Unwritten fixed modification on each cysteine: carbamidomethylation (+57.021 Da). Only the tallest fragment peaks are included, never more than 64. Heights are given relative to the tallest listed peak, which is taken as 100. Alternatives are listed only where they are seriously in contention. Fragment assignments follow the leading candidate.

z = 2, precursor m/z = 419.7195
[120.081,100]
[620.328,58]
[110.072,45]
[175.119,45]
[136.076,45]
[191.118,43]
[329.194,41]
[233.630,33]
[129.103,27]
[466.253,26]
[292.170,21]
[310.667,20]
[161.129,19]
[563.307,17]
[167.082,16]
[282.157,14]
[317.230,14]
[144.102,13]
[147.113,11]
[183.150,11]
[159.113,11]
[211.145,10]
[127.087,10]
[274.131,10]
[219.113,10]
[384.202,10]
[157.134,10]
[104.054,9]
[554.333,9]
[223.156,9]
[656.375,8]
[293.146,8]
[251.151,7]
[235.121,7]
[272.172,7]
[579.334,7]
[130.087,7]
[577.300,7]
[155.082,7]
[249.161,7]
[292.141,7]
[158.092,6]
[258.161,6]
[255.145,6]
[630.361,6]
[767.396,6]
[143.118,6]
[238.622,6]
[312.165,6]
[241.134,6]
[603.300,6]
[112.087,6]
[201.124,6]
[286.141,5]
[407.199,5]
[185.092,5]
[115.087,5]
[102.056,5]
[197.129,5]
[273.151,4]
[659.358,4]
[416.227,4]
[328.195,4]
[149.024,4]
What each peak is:
110.072,imm H
112.087,imm R-17
120.081,imm F
127.087,internal GP-28
155.082,internal GP
158.092,y1-17
175.119,y1
191.118,a2
219.113,b2
233.630,y4^2
235.121,internal PH
255.145,y2-17
272.172,y2
282.157,y5^2
292.141,internal GPH
310.667,y6^2
312.165,y3-17
329.194,y3
384.202,y7^2
466.253,y4
563.307,y5
603.300,y6-17
620.328,y6
767.396,y7
Sequence: AFGPHGPR
How sure: 99%
Molecular formula: C38H55N13O9
Precursor error: -0.1 ppm
Matched intensity: 58%
Source protein: Cytochrome c oxidase subunit 5, mitochondrial (cya-4, P06810)
Position in protein: 83-90
Measured neutral mass: 837.424 Da
Order taken from the database: none

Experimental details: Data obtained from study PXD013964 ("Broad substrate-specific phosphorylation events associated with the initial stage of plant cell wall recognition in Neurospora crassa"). Biological source: Neurospora crassa. Experimental condition: strain: FGSC 2489; genotype: wild type; medium: Vogel's salts, pre-grown on 2% sucrose; treatment: cellobiose; dose: 0.5%; time: 2 minute. The digest was prepared with trypsin. Instrument | Q Exactive.